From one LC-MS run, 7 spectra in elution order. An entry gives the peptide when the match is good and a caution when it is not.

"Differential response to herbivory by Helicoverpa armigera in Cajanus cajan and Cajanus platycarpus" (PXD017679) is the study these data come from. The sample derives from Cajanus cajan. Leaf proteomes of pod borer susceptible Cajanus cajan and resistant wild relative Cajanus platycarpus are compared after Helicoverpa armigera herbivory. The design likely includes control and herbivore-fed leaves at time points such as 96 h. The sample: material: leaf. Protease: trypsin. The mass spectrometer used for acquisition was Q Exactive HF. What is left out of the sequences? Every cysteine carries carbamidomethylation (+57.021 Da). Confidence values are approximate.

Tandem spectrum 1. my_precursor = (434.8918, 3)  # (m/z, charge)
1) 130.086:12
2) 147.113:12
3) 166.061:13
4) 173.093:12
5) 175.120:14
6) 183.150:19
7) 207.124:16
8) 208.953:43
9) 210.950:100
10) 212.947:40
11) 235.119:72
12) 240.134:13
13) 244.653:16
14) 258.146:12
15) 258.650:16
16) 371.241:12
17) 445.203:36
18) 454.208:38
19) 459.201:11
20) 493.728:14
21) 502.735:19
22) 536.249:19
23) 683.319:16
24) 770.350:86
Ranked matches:
  KVAPHSFTCQK (very strong, 99%)
Formula: C57H91N17O16S
Interpreted peaks: 770.350: y6, 235.119: int PH, 454.208: y7++, 445.203: y7-H2O++, 502.735: y8++, 536.249: y4, 683.319: y5, 258.650: b5-NH3++, 207.124: int PH-CO, 493.728: y8-H2O++, 130.086: y1-NH3, 258.146: y2-NH3, 147.113: y1

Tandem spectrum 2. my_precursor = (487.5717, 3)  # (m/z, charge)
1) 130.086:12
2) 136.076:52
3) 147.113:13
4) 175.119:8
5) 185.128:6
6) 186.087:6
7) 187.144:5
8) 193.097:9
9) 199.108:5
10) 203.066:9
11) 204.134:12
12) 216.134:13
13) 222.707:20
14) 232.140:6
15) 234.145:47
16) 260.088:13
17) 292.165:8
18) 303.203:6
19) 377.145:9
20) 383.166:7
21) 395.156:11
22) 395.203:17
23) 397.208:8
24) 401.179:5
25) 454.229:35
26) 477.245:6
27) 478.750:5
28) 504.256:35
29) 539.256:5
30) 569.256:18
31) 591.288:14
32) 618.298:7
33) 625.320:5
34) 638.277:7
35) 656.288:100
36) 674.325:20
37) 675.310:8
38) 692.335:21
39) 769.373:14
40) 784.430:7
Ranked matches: no reliable match

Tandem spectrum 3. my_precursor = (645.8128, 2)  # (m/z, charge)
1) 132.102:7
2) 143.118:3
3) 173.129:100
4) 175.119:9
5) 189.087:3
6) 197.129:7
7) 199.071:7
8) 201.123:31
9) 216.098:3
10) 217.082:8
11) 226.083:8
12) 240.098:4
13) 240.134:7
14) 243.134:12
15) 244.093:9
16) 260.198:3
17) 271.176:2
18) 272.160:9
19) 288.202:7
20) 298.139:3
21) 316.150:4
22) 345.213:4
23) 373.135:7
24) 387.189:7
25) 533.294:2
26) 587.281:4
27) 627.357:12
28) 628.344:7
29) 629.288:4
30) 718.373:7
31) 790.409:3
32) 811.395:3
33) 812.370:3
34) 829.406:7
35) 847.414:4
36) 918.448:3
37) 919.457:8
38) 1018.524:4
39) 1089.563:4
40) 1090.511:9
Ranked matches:
  SLNEEKQNSEL (strong, 90%)
Formula: C52H87N15O23
Interpreted peaks: 173.129: a2, 201.123: b2, 243.134: y2-H2O, 1090.511: y9, 244.093: int NE, 226.083: int NE-H2O, 217.082: int SE, 373.135: int NEE, 718.373: y6, 829.406: b7, 199.071: int SE-H2O, 387.189: int EEK, 132.102: y1, 847.414: y7, 189.087: int SE-CO, 298.139: b3-NH3, 811.395: b7-H2O, 216.098: int NE-CO

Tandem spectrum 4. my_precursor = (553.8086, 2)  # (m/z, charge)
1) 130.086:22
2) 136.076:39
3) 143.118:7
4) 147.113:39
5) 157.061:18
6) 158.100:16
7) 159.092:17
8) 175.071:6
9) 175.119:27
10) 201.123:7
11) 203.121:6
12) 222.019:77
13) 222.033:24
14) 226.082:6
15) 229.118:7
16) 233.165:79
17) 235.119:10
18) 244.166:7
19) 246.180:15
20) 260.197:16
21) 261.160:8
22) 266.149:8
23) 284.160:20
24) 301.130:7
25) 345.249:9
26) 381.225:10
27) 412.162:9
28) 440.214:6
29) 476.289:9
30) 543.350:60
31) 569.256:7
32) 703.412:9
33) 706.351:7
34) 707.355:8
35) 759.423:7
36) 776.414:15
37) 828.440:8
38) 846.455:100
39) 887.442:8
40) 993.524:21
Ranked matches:
  IFSSEPSVLK (strong, 95%)
Formula: C51H83N11O16
Interpreted peaks: 846.455: y8, 233.165: a2, 543.350: y5, 147.113: y1, 130.086: y1-NH3, 993.524: y9, 284.160: int PSV, 157.061: int SS-H2O, 260.197: y2, 266.149: int PSV-H2O, 828.440: y8-H2O, 261.160: b2, 759.423: y7, 175.071: int SS

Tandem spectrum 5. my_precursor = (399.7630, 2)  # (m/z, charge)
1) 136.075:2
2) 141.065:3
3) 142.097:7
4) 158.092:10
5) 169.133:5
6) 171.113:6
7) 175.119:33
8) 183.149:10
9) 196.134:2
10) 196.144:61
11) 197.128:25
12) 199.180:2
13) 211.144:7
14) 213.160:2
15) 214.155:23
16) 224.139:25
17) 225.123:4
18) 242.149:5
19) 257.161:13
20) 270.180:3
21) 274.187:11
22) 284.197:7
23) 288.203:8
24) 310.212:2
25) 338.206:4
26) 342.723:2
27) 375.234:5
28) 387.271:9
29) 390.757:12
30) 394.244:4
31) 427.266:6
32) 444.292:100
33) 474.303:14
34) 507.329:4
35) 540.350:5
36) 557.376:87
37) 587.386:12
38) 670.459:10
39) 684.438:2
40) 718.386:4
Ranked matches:
  QLIGLVR (very strong, 99%)
Formula: C36H67N11O9
Interpreted peaks: 444.292: y4, 557.376: y5, 175.119: y1, 224.139: b2-H2O, 214.155: a2, 257.161: y2-NH3, 390.757: precursor-H2O++, 274.187: y2, 158.092: y1-NH3, 670.459: y6, 387.271: y3, 284.197: int LIG, 427.266: y4-NH3, 171.113: int IG, 242.149: b2, 540.350: y5-NH3, 225.123: b2-NH3, 338.206: b3-NH3, 507.329: b5-H2O, 394.244: b4-H2O, 270.180: int GLV, 213.160: int LV

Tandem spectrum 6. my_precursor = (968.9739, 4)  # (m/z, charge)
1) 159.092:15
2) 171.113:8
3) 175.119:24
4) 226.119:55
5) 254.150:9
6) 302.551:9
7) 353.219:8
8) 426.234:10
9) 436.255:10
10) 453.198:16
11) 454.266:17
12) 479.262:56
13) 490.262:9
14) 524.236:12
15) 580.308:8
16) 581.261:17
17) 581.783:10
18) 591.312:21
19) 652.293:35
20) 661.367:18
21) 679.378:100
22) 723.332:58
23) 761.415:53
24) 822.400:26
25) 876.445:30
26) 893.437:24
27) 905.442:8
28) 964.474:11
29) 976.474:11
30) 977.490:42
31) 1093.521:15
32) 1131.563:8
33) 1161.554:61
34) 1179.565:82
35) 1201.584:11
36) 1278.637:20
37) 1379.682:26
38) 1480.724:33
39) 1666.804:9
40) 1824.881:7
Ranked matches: not identified

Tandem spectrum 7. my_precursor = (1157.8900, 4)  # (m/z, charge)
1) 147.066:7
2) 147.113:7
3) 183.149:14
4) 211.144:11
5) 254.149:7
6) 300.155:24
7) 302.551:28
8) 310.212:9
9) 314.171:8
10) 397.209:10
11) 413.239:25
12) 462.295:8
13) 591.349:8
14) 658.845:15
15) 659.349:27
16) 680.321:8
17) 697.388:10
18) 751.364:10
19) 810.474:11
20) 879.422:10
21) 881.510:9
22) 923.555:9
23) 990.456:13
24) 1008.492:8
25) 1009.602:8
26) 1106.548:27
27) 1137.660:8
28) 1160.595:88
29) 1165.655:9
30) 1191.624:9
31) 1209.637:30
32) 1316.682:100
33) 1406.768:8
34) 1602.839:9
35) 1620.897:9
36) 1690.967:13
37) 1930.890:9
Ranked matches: unidentified